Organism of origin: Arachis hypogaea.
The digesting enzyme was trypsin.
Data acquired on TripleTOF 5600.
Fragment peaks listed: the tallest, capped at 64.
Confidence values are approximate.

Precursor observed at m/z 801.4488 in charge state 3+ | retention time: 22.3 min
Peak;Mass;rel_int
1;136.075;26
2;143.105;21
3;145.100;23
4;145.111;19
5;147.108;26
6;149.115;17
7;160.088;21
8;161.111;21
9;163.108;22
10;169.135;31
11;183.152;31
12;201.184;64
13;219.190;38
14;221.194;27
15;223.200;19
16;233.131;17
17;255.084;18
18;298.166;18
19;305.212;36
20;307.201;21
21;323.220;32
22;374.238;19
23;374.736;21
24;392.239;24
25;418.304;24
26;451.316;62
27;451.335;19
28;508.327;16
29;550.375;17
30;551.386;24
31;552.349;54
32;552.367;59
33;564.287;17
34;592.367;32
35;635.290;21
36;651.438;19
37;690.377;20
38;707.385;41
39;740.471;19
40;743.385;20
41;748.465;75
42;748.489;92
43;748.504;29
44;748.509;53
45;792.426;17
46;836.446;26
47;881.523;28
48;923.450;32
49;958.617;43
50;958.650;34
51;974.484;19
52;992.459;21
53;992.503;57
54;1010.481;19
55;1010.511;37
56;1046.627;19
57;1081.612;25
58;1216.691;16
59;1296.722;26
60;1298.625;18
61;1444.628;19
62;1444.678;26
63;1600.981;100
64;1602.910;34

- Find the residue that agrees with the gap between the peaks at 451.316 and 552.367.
  Observed difference: 101.051. Matching residue: threonine (T). Residue mass: 101.048.

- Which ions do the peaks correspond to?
  y1 at 451.32 | y2 at 552.37 | y3 at 651.44 | y4 at 748.49 | y6 at 958.62 | b1 at 392.24 | b3 at 592.37 | b4 at 707.39 | b5 at 836.45 | b6 at 923.45 | b7 at 1010.48 | b11 at 1444.68 | b7-H2O at 992.50 | whole tag at 305.21

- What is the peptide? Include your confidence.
  [iTRAQ8plex]-STVDESSFTGEPLPVTK[iTRAQ8plex] (near certain)

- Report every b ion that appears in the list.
  b1, b3, b4, b5, b6, b7 and b11.